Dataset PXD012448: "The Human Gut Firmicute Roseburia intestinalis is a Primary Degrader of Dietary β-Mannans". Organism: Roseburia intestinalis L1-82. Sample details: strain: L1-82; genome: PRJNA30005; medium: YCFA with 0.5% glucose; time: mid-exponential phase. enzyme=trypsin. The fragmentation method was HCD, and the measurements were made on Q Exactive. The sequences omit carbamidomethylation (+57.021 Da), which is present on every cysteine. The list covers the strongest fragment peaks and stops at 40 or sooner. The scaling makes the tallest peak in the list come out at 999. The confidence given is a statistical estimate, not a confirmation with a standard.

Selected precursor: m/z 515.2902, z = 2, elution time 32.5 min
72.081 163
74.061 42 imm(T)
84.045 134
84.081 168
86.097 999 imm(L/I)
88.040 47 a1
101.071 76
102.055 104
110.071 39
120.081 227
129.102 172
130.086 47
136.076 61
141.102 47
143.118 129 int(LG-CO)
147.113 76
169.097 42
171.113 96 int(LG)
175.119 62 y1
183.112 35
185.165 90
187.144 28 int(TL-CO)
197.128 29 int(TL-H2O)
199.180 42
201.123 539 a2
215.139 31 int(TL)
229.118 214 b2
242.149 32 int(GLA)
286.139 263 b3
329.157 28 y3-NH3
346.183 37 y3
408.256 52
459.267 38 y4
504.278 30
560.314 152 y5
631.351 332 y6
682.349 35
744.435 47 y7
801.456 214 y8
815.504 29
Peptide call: DLGLATLNGR [99%]
Formula: C43H76N14O15
Monoisotopic mass: 1028.5615 Da
Intensity explained: 67%
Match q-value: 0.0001
Taxon: Roseburia intestinalis
Neutral mass: 1028.566 Da